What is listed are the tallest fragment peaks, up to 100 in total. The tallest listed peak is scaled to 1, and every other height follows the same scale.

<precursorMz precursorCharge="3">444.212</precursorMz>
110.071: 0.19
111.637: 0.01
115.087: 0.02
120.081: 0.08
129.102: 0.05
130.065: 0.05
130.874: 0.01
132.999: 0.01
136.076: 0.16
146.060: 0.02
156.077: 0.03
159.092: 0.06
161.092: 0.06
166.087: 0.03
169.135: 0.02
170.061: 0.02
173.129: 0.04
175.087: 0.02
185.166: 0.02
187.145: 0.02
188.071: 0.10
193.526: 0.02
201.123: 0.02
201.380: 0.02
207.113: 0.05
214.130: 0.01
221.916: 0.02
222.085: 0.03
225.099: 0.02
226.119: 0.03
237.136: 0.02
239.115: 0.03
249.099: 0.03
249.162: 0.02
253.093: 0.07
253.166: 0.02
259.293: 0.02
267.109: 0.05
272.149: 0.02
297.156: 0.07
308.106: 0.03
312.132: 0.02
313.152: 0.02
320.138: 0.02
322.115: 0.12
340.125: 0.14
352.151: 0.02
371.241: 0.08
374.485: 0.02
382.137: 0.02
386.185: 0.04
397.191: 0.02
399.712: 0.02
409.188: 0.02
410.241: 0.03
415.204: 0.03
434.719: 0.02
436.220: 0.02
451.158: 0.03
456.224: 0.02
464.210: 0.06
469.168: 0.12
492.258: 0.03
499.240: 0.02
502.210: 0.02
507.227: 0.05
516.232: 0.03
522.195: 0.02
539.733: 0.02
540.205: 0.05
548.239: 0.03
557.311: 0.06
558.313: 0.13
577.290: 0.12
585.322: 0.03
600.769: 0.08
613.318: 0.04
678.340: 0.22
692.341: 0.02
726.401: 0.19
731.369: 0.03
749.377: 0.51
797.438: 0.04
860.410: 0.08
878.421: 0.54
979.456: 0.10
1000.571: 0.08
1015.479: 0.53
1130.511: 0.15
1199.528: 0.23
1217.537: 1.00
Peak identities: 308.106 y2 +CW | 464.210 y3 +R | 577.290 y4 +L | 678.340 y5 +T | 749.377 y6 +A | 878.421 y7 +E | 1015.479 y8 +H | 1130.511 y9 +D | 1217.537 y10 +S | 201.123 b2 +IS | 731.369 y6-H2O | 860.410 y7-H2O | 499.240 y8-H2O 2+ | 1199.528 y10-H2O | 173.129 a2 | 225.099 internal DH-CO | 239.115 internal HE-CO | 249.099 internal HE-H2O | 253.093 internal DH | 267.109 internal HE | 322.115 internal SDH-H2O | 340.125 internal SDH | 371.241 internal TLR | 382.137 internal DHE | 469.168 internal SDHE | 110.071 immonium H | 159.092 immonium W
Best hit: ISDHEATLRCW
Confidence in the match: low, 50%
Other contenders: LSDHEATLRCW - low, 50%

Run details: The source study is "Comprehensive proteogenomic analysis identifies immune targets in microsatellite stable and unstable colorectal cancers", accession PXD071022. Organism: Homo sapiens. HLA class I immunopeptidomics of primary colorectal tumours was combined with matched RNA-seq. The aim was to find tumour-associated and aberrantly expressed tumour-specific antigens, and to test whether microsatellite-stable tumours are antigen poor compared with microsatellite-unstable ones. Each tumour gave one immunoprecipitation, injected twice. Conditions of this sample: material: primary tumor tissue (colon); clinical group: colorectal adenocarcinoma; extract: HLA class I peptides (W6/32 immunoprecipitation). Sample preparation did not include digestion with a protease. Run on Orbitrap Ascend.